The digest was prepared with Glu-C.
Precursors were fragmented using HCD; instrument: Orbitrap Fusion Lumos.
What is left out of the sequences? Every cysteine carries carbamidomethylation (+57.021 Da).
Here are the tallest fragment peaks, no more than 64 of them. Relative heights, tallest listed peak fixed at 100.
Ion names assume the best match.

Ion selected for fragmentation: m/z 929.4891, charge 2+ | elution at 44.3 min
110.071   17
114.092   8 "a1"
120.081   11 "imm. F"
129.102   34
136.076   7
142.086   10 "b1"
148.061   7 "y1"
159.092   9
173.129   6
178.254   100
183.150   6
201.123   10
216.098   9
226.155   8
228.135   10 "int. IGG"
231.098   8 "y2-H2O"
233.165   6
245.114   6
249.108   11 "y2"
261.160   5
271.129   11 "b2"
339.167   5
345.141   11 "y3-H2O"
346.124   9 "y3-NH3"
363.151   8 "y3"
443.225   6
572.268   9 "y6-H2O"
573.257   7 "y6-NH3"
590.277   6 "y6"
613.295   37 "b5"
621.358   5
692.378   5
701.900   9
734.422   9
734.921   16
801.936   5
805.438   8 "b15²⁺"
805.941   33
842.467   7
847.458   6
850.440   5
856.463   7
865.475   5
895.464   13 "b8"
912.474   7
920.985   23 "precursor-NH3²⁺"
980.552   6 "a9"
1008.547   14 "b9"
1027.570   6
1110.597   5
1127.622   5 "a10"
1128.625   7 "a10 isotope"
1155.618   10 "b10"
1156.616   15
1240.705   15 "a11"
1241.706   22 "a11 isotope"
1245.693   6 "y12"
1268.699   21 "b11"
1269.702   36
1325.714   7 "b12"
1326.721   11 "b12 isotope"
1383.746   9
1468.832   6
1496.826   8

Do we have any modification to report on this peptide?
Yep: acetylation on the N-terminus.

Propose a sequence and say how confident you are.
(ac)-VEADRPGKLFIGGLNTE [99%]

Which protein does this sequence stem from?
RNA-binding motif protein, X chromosome (RBMX, P38159), residues 2 to 18; it is shared, with other genes numbering 1.

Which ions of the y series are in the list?
y1, y2, y3, y6 and y12.

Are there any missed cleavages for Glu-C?
The count is 1, after E2.

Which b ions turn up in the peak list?
b1, b2, b5, b8, b9, b10, b11, b12 and b15.